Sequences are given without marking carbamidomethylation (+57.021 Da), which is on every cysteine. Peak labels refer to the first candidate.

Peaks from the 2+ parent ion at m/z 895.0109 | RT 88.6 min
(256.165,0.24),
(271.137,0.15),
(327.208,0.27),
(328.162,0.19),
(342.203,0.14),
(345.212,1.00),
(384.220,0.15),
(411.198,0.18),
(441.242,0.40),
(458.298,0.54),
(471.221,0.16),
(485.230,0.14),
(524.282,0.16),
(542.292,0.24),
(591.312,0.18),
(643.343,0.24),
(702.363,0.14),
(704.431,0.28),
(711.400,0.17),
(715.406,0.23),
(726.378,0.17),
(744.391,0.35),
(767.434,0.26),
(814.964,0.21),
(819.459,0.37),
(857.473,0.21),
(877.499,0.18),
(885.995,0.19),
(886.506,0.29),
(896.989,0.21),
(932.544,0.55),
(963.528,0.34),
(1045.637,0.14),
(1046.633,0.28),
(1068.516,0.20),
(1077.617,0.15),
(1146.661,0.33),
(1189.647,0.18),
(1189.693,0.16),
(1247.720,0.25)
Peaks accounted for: y3 at 345.212; y8 at 932.544; y4 at 458.298; b6 at 441.242; y7 at 819.459; b9 at 744.391; y10 at 1146.661; parent-NH3^2 at 886.506; y6 at 704.431; b4 at 327.208; y15^2 at 767.434; y11 at 1247.720; b7 at 542.292; b8 at 643.343; b3 at 256.165; y16-H2O^2 at 814.964; b10 at 857.473; parent-H2O^2 at 885.995; b9-H2O at 726.378; b7-H2O at 524.282; b5 at 384.220; int ILD at 342.203; y9 at 1045.637
Leading candidate: AAIAGGTTTILDFVIPTK [very high]
Calculated monoisotopic mass: 1788.0033 Da
Error: +2.2 ppm
Share of listed intensity explained: 68%
Cleavages seen: 12 of 17
Neutral mass: 1788.007 Da
Order not fixed by the main ion series: A1-I3, F13-V14, P16-K18
Probably mixed in: ILGAGGEILTFDQLALR (2+), giving b8 at 711.400; y6 at 715.406; y8 at 963.528; y10 at 1189.693

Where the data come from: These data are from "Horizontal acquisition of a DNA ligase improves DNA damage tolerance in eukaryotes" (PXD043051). The analysed material came from Adineta vaga. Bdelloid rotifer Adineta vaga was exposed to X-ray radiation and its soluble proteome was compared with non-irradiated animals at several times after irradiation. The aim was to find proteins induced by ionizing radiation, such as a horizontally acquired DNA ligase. Sample details: material: whole animal soluble protein extract. Protein cleavage by trypsin. Instrument of acquisition: timsTOF Pro.